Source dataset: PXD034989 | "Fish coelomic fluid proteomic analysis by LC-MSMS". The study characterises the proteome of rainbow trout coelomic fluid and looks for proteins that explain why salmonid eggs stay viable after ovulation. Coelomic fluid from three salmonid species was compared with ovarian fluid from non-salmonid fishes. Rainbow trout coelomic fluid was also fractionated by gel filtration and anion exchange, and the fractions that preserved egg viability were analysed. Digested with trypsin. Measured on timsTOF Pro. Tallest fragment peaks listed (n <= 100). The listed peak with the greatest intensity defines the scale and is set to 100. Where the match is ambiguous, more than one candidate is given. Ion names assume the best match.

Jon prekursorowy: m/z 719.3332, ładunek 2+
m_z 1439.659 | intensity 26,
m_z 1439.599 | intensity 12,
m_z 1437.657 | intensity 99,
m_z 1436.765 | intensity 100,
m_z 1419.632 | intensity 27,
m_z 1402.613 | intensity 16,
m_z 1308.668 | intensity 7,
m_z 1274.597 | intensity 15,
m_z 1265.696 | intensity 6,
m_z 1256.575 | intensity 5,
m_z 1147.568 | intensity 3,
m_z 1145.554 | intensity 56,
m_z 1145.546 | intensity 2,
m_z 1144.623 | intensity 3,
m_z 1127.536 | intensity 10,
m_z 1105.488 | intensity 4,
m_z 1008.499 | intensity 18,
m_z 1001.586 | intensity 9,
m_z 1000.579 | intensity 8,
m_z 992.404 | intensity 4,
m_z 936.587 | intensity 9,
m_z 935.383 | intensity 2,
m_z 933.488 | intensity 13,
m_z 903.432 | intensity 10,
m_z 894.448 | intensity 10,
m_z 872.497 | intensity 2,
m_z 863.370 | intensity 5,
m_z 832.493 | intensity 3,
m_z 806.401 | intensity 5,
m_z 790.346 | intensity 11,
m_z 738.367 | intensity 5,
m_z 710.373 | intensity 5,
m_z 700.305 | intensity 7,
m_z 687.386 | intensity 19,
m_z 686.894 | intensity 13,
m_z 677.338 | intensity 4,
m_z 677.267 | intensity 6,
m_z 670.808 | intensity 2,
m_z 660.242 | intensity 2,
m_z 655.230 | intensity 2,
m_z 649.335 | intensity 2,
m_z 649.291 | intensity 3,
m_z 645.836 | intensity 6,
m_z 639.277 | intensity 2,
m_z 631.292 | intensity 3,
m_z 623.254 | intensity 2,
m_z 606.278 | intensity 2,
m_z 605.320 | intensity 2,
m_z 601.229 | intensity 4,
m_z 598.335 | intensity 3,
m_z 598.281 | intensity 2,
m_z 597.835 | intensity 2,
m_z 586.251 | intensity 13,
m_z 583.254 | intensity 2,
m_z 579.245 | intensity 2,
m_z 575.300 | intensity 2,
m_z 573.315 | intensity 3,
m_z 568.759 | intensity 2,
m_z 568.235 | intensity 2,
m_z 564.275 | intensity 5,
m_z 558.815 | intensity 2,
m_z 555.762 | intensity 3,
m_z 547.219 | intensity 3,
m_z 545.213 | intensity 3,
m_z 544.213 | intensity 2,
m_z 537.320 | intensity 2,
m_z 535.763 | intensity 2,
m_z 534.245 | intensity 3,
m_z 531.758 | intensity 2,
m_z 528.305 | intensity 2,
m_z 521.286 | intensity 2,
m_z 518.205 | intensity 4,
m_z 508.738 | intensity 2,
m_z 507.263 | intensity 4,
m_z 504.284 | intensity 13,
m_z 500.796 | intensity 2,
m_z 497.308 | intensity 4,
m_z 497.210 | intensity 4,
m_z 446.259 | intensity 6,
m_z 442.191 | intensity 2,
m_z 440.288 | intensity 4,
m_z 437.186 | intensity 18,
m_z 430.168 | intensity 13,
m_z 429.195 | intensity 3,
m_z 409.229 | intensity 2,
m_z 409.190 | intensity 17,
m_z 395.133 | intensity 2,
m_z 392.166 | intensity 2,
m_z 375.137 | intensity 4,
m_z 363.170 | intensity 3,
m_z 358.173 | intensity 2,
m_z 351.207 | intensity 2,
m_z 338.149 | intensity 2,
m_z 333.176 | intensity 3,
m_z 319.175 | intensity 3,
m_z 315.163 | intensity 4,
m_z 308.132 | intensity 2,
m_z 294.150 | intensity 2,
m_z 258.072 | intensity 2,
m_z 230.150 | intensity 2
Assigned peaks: prec = 1437.657; y10 = 1145.554; y9 = 1008.499; y11 = 1274.597; b3 = 430.168; y10-H2O = 1127.536; y8 = 894.448; b6 = 700.305; y4 = 446.259; b7 = 863.370; y6 = 738.367; y10-H2O++ = 564.275; y11-H2O = 1256.575; b8 = 992.404; b9 = 1105.488; y3-H2O = 315.163; b5 = 601.229; int(ELEG) = 429.195; y3 = 333.176; b4 = 544.213; y5 = 575.300
Rank 1: YEHNGVYELEGK, 99%
Modifications: none; Matched intensity: 36%; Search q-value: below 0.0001; Measured neutral mass: 1436.652 Da